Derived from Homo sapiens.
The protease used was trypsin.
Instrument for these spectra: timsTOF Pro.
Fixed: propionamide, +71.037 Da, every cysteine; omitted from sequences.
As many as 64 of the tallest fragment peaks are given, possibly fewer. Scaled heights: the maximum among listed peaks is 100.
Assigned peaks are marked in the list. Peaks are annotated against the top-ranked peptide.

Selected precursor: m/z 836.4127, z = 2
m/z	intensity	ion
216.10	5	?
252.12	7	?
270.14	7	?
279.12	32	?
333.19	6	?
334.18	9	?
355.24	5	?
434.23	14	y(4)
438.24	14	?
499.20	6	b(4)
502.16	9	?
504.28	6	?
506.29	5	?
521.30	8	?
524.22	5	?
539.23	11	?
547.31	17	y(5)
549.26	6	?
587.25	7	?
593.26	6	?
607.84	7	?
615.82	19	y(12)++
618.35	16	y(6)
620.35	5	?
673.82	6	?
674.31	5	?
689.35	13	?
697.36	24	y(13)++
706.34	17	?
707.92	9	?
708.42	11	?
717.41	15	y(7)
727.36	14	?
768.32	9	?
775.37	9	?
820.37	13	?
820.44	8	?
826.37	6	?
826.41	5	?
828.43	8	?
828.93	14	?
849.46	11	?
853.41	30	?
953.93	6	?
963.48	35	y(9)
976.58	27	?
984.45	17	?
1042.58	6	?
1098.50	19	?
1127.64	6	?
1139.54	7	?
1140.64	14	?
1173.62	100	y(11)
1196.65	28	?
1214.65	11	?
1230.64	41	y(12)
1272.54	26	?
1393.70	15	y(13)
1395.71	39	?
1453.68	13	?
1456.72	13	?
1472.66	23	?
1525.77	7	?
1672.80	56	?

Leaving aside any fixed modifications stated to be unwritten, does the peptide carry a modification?
None to report.

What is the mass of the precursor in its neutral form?
1670.811 Da, i.e. (m/z − 1.00728) × 2.

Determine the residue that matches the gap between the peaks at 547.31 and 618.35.
Delta = 71.04; match: alanine (A) (residue mass 71.04).

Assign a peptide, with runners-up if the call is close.
1. FMYGPLDMVALTGEK (high, 99%)
Looks chimeric with: SLSLCNMFLDEMAK [z=2] - y(5) 593.26, y(6) 706.34, b(7) 820.37, y(7) 853.41, y(8) 984.45, y(9) 1098.50, y(10) 1272.54, y(12) 1472.66